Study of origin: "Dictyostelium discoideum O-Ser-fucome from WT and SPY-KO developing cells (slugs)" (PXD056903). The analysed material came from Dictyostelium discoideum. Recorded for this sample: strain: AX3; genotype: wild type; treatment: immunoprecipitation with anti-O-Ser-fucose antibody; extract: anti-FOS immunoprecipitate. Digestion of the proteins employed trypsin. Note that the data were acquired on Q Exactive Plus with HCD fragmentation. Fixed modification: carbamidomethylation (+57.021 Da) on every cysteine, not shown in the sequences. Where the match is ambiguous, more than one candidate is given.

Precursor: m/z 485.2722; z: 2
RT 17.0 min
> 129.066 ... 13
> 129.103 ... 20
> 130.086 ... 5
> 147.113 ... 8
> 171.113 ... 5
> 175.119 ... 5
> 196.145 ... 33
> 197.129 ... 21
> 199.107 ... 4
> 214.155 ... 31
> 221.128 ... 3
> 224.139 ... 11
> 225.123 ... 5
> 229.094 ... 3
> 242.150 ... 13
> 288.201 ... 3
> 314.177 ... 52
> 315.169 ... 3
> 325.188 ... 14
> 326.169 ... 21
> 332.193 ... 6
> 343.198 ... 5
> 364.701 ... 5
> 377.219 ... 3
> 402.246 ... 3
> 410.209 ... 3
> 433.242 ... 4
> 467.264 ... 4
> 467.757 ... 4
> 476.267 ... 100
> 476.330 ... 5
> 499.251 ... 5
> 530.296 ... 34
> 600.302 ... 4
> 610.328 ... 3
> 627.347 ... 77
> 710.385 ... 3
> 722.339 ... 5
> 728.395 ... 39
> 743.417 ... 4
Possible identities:
1. QITPPTNAK 99%
Monoisotopic mass: 968.5291 Da | Precursor mass error: +0.8 ppm | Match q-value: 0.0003 | Protein match: Histone H2B.v3 (H2Bv3, Q54LP8) | Species: Dictyostelium discoideum | Precursor neutral mass: 968.530 Da | Order not fixed by the main ion series: Q1-I2, N7-A8
Ion assignments:
> 129.066 ... 13 = unassigned
> 129.103 ... 20 = y1-H2O
> 130.086 ... 5 = y1-NH3
> 147.113 ... 8 = y1
> 171.113 ... 5 = int TP-CO
> 175.119 ... 5 = unassigned
> 196.145 ... 33 = unassigned
> 197.129 ... 21 = unassigned
> 199.107 ... 4 = int TP
> 214.155 ... 31 = a2
> 221.128 ... 3 = unassigned
> 224.139 ... 11 = b2-H2O
> 225.123 ... 5 = b2-NH3
> 229.094 ... 3 = unassigned
> 242.150 ... 13 = b2
> 288.201 ... 3 = unassigned
> 314.177 ... 52 = y6++
> 315.169 ... 3 = y3-NH3
> 325.188 ... 14 = b3-H2O
> 326.169 ... 21 = b3-NH3
> 332.193 ... 6 = y3
> 343.198 ... 5 = b3
> 364.701 ... 5 = y7++
> 377.219 ... 3 = unassigned
> 402.246 ... 3 = unassigned
> 410.209 ... 3 = unassigned
> 433.242 ... 4 = y4
> 467.264 ... 4 = unassigned
> 467.757 ... 4 = unassigned
> 476.267 ... 100 = parent-H2O++
> 476.330 ... 5 = unassigned
> 499.251 ... 5 = unassigned
> 530.296 ... 34 = y5
> 600.302 ... 4 = unassigned
> 610.328 ... 3 = unassigned
> 627.347 ... 77 = y6
> 710.385 ... 3 = y7-H2O
> 722.339 ... 5 = unassigned
> 728.395 ... 39 = y7
> 743.417 ... 4 = unassigned